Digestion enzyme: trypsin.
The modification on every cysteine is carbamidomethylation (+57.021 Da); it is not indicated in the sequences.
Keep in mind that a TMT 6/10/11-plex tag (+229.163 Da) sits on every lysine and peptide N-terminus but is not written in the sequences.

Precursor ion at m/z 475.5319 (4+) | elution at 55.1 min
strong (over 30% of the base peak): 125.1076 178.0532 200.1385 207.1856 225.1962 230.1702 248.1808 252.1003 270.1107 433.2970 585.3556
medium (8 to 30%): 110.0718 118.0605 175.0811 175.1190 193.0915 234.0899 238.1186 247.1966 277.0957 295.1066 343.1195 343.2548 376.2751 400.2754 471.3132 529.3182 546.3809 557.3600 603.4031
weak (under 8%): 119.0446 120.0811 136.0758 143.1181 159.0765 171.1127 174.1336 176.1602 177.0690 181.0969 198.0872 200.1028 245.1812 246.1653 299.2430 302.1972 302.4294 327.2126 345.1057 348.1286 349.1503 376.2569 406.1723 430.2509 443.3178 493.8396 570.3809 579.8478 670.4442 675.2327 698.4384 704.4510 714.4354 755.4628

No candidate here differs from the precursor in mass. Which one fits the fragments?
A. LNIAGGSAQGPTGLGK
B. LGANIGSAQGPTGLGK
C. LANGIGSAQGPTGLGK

The answer is B.

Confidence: high
Fragment matches: 230.1702 -> whole tag, 343.2548 -> b1, 376.2751 -> y1, 400.2754 -> b2, 433.2970 -> y2, 443.3178 -> a3, 471.3132 -> b3, 529.3182 -> y9^2+, 546.3809 -> y3, 557.3600 -> a4, 585.3556 -> b4, 603.4031 -> y4, 670.4442 -> a5, 698.4384 -> b5, 704.4510 -> y5, 755.4628 -> b6